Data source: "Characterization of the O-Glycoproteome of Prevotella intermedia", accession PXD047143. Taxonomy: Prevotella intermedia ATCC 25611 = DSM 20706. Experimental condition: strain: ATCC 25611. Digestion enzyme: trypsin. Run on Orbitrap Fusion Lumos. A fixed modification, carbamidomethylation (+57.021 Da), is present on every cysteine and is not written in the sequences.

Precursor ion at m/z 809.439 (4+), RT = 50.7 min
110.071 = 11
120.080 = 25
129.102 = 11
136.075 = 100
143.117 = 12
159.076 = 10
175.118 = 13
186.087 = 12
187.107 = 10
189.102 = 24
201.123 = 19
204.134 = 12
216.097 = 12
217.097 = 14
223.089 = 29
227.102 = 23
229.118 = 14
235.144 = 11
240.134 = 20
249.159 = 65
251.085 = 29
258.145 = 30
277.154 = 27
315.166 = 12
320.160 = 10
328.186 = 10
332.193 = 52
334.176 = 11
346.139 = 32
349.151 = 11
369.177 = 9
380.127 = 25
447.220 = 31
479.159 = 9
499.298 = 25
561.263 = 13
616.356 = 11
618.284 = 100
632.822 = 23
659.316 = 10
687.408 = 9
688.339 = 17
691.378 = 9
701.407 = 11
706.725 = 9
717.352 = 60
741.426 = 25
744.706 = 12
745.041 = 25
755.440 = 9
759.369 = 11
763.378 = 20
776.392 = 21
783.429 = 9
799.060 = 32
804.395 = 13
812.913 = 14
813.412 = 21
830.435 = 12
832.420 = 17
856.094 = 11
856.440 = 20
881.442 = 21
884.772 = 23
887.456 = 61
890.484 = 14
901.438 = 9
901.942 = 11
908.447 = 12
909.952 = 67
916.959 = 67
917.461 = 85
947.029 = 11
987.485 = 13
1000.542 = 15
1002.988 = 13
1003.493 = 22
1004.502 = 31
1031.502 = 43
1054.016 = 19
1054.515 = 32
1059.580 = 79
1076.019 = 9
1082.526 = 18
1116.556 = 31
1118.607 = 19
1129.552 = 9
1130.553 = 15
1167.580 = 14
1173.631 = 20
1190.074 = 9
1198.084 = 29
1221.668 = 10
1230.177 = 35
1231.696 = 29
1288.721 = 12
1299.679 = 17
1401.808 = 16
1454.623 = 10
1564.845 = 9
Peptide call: IYGQNTVIDIPELTLHKGELIGLVGNN(deam)GAGK
Reliability: confident
Other possibilities: none close
Modified residues: deamidation on N27
Molecular formula: C144H236N38O46
Monoisotopic mass: 3233.7296 Da
Explained intensity: 46%
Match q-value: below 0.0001
Observed mass: 3233.727 Da
Stretches of unproven order: I1-Y2, Q4-V7, P11-L15, H16-K17, G18-L20, G28-A29, G30-K31
Fragment annotation: [(136.075, "Y immonium"), (618.284, "y7"), (1059.580, "y21 2+"), (249.159, "a2"), (887.456, "y10"), (717.352, "y8"), (332.193, "y4"), (1230.177, "y24 2+"), (1004.502, "b9"), (447.220, "y5"), (258.145, "y3-NH3"), (277.154, "b2"), (227.102, "int PE"), (776.392, "b7"), (813.412, "y9-NH3"), (1173.631, "y23 2+"), (201.123, "int TV"), (1299.679, "y14"), (1000.542, "y11"), (229.118, "int ID"), (987.485, "b9-NH3"), (561.263, "y6"), (830.435, "y9"), (186.087, "int GQ"), (204.134, "y2"), (216.097, "int NT"), (315.166, "y4-NH3"), (110.071, "H immonium"), (759.369, "b7-NH3"), (129.102, "y1-H2O"), (334.176, "b3"), (349.151, "int YGQ"), (328.186, "int VID"), (659.316, "b6-H2O"), (1221.668, "y24-NH3 2+"), (187.107, "y2-NH3"), (691.378, "int PELTLH"), (706.725, "y21 3+"), (783.429, "b21 3+"), (1564.845, "y16")]